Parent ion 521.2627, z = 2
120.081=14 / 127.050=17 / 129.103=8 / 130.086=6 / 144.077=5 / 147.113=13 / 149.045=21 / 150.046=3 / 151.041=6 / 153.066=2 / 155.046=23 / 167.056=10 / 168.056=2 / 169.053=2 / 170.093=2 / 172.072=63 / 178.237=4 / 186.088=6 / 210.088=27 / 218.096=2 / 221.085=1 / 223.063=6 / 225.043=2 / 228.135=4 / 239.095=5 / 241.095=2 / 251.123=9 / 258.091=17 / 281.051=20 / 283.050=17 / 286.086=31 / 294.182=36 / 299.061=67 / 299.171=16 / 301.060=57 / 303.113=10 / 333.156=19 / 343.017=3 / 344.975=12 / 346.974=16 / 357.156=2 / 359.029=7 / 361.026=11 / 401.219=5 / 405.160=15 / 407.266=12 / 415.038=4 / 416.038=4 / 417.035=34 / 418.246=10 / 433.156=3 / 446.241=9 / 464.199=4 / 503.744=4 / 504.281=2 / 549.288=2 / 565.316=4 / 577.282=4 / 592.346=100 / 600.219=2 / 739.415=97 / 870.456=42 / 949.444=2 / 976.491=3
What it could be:
1. GNMFANLFK - near certain
Chemical formula: C48H72N12O12S
Calculated mass: 1040.5113 Da
Precursor error: -0.5 ppm
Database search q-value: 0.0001
From protein: ADP-ribosylation factor (LOC118269187, A0A2H1VH34)
Position in protein: 2-10
Fragment annotation:
F immonium 120.081
y1-H2O 129.103
y1-NH3 130.086
a2 144.077
y1 147.113
b2-NH3 155.046
b2 172.072
int. AN 186.088
int. NL 228.135
b3-NH3 286.086
y2 294.182
int. ANL 299.171
b3 303.113
int. FAN 333.156
y3 407.266
b4-NH3 433.156
int. FANL 446.241
int. NMFA 464.199
y4-NH3 504.281
y5 592.346
y6 739.415
y7 870.456

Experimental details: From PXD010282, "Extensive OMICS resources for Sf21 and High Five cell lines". Species in the dataset: Spodoptera frugiperda and Trichoplusia ni. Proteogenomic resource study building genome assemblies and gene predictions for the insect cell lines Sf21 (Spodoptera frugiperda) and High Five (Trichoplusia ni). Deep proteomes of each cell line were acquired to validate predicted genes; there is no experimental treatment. Recorded for this sample: strain: High Five; material: cells; extract: tryptic peptides, high pH reversed-phase prefractionated; method: MaxQuant Andromeda peak list, HCD FTMS. Peptides were produced with trypsin as the protease. The peak lists were processed by MaxQuant, which moves fragments of known charge to their 1+ m/z.